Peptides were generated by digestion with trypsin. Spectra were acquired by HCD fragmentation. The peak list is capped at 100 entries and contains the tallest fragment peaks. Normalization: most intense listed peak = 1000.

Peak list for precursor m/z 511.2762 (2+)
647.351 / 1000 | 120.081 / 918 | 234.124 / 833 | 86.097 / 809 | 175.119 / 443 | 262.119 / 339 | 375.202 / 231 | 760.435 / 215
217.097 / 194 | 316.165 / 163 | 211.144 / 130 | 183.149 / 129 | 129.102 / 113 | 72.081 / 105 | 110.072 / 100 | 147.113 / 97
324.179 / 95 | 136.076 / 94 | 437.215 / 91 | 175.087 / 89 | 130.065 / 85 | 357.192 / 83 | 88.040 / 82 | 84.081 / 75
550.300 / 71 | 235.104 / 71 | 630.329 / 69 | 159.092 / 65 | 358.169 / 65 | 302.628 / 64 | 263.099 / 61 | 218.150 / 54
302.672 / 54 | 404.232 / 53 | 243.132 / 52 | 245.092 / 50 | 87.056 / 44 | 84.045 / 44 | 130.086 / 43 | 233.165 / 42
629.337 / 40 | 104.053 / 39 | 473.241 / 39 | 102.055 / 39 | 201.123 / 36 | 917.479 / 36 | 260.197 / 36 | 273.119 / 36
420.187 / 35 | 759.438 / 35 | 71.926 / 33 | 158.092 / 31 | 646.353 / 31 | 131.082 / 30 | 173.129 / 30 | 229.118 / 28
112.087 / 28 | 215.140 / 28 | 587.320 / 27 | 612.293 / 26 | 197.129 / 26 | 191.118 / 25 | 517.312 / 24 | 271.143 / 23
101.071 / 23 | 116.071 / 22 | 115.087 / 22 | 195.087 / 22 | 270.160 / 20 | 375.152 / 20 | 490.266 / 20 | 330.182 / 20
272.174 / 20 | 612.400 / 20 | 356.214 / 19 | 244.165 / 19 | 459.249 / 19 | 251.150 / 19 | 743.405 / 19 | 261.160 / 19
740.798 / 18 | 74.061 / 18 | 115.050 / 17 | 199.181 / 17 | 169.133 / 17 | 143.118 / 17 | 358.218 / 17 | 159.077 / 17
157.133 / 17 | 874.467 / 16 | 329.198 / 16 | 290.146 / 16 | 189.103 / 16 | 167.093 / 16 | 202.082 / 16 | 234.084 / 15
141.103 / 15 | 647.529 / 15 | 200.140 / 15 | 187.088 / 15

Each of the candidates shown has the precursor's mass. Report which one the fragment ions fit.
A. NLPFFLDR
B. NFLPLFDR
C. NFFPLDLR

Candidate B: NFLPLFDR. Count of matched b and y ions: 3 for A, 9 for B and 3 for C.

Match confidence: 0.99
Matched peaks: imm L/I = 86.097 | a1 = 87.056 | imm D = 88.040 | imm R-NH3 = 112.087 | imm F = 120.081 | y1-NH3 = 158.092 | y1 = 175.119 | int LP-CO = 183.149 | int LP = 211.144 | int FL-CO = 233.165 | a2 = 234.124 | b2-NH3 = 245.092 | int FL = 261.160 | b2 = 262.119 | y2-NH3 = 273.119 | y2 = 290.146 | y5^2+ = 324.179 | b3-H2O = 357.192 | b3 = 375.202 | y3-NH3 = 420.187 | y3 = 437.215 | int PLFD = 473.241 | y4 = 550.300 | y5-H2O = 629.337 | y5-NH3 = 630.329 | y5 = 647.351 | y6-NH3 = 743.405 | y6 = 760.435